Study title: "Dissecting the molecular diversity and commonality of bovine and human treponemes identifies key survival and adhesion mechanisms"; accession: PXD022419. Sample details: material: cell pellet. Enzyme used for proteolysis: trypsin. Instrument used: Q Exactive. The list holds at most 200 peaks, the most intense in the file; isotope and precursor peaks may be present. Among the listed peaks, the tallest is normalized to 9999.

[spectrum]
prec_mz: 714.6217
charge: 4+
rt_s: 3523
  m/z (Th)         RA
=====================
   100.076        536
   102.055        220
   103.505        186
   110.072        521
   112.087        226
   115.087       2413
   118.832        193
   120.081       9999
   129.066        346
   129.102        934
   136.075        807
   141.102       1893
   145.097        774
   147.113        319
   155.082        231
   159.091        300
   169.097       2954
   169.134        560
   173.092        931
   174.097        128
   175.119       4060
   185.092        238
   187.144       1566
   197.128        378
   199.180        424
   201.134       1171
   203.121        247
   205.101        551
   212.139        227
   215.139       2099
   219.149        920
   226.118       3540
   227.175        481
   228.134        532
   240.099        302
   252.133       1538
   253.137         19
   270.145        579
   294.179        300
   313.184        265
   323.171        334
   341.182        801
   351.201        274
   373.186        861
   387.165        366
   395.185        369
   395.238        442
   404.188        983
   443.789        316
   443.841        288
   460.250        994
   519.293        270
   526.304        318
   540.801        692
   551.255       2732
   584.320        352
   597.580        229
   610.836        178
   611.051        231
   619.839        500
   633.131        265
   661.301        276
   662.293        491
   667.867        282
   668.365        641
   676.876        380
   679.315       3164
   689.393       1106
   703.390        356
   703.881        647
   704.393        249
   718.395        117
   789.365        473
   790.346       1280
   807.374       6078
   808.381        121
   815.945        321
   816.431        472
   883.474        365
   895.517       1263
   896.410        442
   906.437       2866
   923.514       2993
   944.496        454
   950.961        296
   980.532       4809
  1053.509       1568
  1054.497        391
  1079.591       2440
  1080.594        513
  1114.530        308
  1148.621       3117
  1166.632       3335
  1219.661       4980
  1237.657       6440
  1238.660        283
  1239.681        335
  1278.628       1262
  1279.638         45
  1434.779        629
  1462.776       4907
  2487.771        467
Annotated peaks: 175.119 [y1 +R] | 404.188 [y3 +ND] | 551.255 [y4 +F] | 679.315 [y5 +Q] | 807.374 [y6 +Q] | 906.437 [y7 +V] | 1053.509 [y8 +F] | 1278.628 [y10 +PQ] | 173.092 [b2 +AT] | 270.145 [b3 +P] | 341.182 [b4 +A] | 387.165 [y3-NH3] | 661.301 [y5-H2O] | 662.293 [y5-NH3] | 789.365 [y6-H2O] | 790.346 [y6-NH3] | 395.185 [y6-H2O++] | 155.082 [b2-H2O] | 252.133 [b3-H2O] | 323.171 [b4-H2O] | 145.097 [a2] | 313.184 [a4] | 226.118 [int GPA] | 294.179 [int PPV] | 351.201 [int PPVG] | 373.186 [int PQF] | 519.293 [int PAPPVG] | 110.072 [imm H] | 112.087 [imm R-NH3] | 120.081 [imm F] | 174.097 [b2 13C] | 253.137 [b3-H2O 13C] | 808.381 [y6 13C] | 1279.638 [y10 13C]
Top hit: ATPAPPVGPALGPHGVSAPQFVQQFNDR [0.90]
Theoretical neutral mass: 2854.4515 Da; Precursor mass error: +2.2 ppm; Order not fixed by the main ion series: A1-T2, P5-A18, P19-Q20, N26-D27